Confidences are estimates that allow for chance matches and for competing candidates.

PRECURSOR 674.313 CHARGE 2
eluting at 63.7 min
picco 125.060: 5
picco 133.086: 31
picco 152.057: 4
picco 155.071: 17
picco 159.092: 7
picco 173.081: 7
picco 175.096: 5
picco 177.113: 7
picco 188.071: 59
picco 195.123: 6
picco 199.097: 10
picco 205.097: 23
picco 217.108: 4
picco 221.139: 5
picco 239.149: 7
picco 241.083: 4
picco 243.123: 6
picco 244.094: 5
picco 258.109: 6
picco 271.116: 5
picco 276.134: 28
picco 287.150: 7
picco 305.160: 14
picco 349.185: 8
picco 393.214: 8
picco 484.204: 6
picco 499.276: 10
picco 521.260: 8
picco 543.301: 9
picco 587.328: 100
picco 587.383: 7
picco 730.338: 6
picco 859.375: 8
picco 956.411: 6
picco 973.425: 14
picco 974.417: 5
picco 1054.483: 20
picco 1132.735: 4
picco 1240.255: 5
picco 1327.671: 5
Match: QEAATTQENVAW (prob. 99%)
Modifications: none
Chemical formula: C57H86N16O22
Theoretical neutral mass: 1346.6103 Da
Intensity explained: 24%
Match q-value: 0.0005
Protein's organism: Homo sapiens
Observed mass: 1346.611 Da
Order not shown by the fragments: Q1-E2, A3-Q7
Fragment matches: W immonium at 159.092, y1 at 205.097, b2-NH3 at 241.083, b2 at 258.109, y2 at 276.134, b5-NH3 at 484.204, b7 at 730.338, b8 at 859.375, b9 at 973.425, b10-H2O at 1054.483

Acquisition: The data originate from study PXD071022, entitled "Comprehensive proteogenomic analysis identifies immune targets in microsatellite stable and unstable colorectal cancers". Organism: Homo sapiens. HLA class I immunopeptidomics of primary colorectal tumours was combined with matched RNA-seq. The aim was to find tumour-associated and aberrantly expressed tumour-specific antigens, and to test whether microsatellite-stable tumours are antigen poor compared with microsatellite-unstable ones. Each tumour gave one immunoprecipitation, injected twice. Recorded for this sample: material: primary tumor tissue (sigmoid colon); clinical group: colon adenocarcinoma; extract: HLA class I peptides (W6/32 immunoprecipitation). No enzymatic digestion preceded the measurement of these peptides. Acquired on Orbitrap Ascend.